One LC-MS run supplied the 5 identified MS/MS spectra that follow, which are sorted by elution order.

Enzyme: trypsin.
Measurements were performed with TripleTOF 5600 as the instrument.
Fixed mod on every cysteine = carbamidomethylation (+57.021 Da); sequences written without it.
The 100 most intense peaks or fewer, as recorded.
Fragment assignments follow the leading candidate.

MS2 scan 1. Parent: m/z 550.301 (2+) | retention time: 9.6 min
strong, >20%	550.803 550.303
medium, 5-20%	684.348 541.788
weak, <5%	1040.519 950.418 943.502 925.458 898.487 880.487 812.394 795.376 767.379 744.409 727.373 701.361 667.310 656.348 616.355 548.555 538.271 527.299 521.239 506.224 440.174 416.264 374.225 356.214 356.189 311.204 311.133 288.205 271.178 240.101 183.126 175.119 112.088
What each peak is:
175.119  y1 +R
288.205  y2 +I
416.264  y3 +Q
744.409  y6 +QAE
943.502  y8 +AQ
684.348  b6
271.178  y2-NH3
527.299  y4-H2O
727.373  y6-NH3
538.271  b5-NH3
795.376  b7-NH3
656.348  a6
541.788  prec-NH3^2
550.303  prec^2
112.088  immonium R-NH3
550.803  prec^2 iso1
Proposed sequence: RAQQAEQIR - very strong, 99%

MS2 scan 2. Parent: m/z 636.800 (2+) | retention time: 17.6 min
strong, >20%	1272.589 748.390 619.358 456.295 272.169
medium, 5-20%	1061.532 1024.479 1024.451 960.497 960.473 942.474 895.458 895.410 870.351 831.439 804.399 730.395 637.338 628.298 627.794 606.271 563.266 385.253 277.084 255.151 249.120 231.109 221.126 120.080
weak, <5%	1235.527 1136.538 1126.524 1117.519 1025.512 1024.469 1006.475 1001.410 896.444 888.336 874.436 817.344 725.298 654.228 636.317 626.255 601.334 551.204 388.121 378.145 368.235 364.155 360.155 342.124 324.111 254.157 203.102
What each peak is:
272.169  y2 +PR
385.253  y3 +I
456.295  y4 +A
619.358  y5 +Y
748.390  y6 +E
895.410  y7 +M(ox)
1024.479  y8 +E
563.266  y9^2 +T
249.120  b2 +FT
654.228  b5 +EM(ox)E
888.336  b7 +YA
1001.410  b8 +I
254.157  y2-H2O
368.235  y3-NH3
730.395  y6-H2O
960.473  y8-CH4SO
1006.475  y8-H2O
231.109  b2-H2O
360.155  b3-H2O
870.351  b7-H2O
221.126  a2
627.794  prec-H2O^2
628.298  prec-NH3^2
1272.589  prec
277.084  internal EM(ox)
120.080  immonium F
Proposed sequence: FTEM(ox)EYAIPR - very strong, 99%

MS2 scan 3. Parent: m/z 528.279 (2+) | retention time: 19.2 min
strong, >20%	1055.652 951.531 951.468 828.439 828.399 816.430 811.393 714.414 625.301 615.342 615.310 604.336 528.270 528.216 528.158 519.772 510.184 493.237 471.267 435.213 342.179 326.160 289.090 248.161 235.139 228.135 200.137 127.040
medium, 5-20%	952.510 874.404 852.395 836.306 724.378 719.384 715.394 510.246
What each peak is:
248.161  y2 +TK
615.310  y5 +YGF
828.439  y7 +NV
471.267  y8^2 +L
228.135  b2 +NL
342.179  b3 +N
811.393  y7-NH3
200.137  a2
519.772  prec-NH3^2
Proposed sequence: NLNVYGFTK - very strong, 99%

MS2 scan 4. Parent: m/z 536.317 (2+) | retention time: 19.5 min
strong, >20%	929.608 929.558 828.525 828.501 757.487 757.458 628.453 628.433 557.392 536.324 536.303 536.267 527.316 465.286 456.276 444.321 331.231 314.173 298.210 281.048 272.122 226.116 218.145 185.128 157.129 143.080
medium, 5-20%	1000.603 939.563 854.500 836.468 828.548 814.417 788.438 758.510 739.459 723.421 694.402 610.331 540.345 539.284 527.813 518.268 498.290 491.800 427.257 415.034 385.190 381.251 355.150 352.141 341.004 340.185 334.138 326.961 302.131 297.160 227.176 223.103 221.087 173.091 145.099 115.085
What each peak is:
218.145  y2 +AK
331.231  y3 +L
444.321  y4 +L
557.392  y5 +L
628.433  y6 +A
757.487  y7 +E
828.525  y8 +A
929.558  y9 +T
465.286  y9^2
1000.603  y10 +A
143.080  b2 +AA
854.500  b9
739.459  y7-H2O
456.276  y9-H2O^2
491.800  y10-H2O^2
226.116  b3-H2O
297.160  b4-H2O
610.331  b7-H2O
115.085  a2
527.316  prec-H2O^2
536.324  prec^2
173.091  internal AT
185.128  internal AL
227.176  internal LL
272.122  internal AEA
298.210  internal ALL
314.173  internal EAL
427.257  internal EALL
527.813  prec-H2O^2 iso1
Proposed sequence: AATAEALLLAK - strong, 90%

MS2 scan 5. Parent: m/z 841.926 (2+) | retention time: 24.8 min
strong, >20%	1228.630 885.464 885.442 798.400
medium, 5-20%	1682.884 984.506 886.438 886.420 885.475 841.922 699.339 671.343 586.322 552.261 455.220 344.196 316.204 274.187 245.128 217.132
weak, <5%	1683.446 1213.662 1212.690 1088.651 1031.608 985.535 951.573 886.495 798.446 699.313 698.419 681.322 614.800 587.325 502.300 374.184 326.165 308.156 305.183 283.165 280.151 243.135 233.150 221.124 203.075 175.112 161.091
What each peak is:
274.187  y2 +VR
502.300  y4 +LD
885.442  y9
984.506  y10 +V
1228.630  y12 +PF
326.165  b3 +(pyro)-QTL
455.220  b4 +E
552.261  b5 +P
699.339  b6 +F
798.400  b7 +V
308.156  b3-H2O
681.322  b6-H2O
671.343  a6
841.922  prec^2
217.132  internal PF-CO
243.135  internal LE
245.128  internal PF
344.196  internal PFV
Proposed sequence: (pyro)-QTLEPFVPGGGDLDVR - strong, 90%